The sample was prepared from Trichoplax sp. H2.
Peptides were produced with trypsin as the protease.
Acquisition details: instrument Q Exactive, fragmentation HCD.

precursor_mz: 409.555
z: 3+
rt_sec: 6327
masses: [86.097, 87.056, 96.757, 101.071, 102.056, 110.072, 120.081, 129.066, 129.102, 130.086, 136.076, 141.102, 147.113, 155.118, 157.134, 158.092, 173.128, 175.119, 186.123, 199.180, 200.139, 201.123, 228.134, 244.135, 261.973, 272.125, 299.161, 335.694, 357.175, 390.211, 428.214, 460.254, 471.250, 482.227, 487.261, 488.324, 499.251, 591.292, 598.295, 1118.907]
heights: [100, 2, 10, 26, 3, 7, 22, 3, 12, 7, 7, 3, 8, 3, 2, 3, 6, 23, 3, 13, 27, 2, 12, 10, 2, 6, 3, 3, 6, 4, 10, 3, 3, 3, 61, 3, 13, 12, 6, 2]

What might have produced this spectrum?
NIEAAIQPNTR
Conf.: 99%

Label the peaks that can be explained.
86.097 [imm L/I] | 487.261 [y4] | 200.139 [a2] | 101.071 [imm Q] | 175.119 [y1] | 499.251 [b5] | 228.134 [b2] | 244.135 [y4^2] | 428.214 [b4] | 357.175 [b3] | 598.295 [y5-NH3] | 272.125 [internal EAA] | 390.211 [y3] | 299.161 [y5-H2O^2] | 102.056 [imm E] | 482.227 [b5-NH3] | 158.092 [y1-NH3] | 87.056 [a1]

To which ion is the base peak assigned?
Ion imm L/I is the peak at m/z 86.097: the immonium ion of leucine or isoleucine.

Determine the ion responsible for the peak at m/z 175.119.
The peak at m/z 175.119 is assigned to y1, which represents the last residue (R), charge 1+.